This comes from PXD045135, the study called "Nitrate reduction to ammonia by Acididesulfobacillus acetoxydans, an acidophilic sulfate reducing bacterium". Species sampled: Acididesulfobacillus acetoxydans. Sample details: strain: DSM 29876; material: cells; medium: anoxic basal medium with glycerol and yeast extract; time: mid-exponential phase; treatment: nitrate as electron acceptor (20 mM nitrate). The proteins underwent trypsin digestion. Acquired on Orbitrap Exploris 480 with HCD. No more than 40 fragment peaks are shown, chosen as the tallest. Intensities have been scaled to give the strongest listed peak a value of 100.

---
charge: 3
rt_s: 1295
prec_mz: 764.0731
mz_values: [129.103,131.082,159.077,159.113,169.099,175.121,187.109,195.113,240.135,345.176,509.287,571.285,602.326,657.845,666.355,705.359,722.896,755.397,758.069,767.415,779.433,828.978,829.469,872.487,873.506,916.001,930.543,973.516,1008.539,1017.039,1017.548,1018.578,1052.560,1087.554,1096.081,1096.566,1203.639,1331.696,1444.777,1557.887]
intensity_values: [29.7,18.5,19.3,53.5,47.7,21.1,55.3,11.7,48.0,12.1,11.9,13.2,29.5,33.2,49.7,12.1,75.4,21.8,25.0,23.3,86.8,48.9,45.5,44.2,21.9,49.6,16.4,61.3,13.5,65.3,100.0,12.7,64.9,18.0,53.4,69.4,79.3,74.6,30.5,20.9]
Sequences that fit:
* VSASDSSVLIQGESGTGKELVAR (prob. 99%)
PTMs: none
Formula: C95H164N28O37
Precursor mass error: +7.1 ppm
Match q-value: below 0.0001
Source protein: DNA-binding transcriptional regulator NtrC (DEACI_1548, A0A8S0Y349)
Residues: 160-182
Organism: Acididesulfobacillus acetoxydans
Measured neutral mass: 2289.197 Da
Order not shown by the fragments: G12-E13, T16-A22
Marked peaks: 175.121: y1 | 873.506: y8 | 930.543: y9 | 509.287: y10²⁺ | 1203.639: y12 | 602.326: y12²⁺ | 1331.696: y13 | 666.355: y13²⁺ | 1444.777: y14 | 722.896: y14²⁺ | 1557.887: y15 | 779.433: y15²⁺ | 828.978: y16²⁺ | 872.487: y17²⁺ | 916.001: y18²⁺ | 973.516: y19²⁺ | 1017.039: y20²⁺ | 1052.560: y21²⁺ | 1096.081: y22²⁺ | 187.109: b2 | 345.176: b4 | 1087.554: b11 | 657.845: y13-NH3²⁺ | 1008.539: y20-NH3²⁺ | 169.099: b2-H2O | 240.135: b3-H2O | 159.113: a2 | 758.069: precursor-H2O³⁺ | 131.082: SA-CO internal | 159.077: SA internal | 1017.548: y20²⁺ iso1